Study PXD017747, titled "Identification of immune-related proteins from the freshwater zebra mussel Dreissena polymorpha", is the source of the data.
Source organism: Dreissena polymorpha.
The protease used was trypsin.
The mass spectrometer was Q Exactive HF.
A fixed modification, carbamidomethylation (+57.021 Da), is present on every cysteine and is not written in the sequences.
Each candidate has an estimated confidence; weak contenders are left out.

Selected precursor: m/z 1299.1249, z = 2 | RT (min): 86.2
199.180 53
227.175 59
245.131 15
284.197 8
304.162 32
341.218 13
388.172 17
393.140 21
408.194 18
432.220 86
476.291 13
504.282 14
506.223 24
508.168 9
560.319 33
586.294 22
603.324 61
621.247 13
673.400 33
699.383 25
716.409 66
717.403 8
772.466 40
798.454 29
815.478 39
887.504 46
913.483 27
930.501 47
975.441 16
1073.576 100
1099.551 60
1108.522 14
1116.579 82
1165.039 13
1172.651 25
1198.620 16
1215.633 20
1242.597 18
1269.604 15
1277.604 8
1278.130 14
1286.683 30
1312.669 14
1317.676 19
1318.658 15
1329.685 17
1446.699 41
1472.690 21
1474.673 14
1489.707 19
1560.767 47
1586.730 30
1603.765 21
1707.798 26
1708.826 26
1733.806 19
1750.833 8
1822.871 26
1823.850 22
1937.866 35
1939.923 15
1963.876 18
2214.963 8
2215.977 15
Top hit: no peptide assigned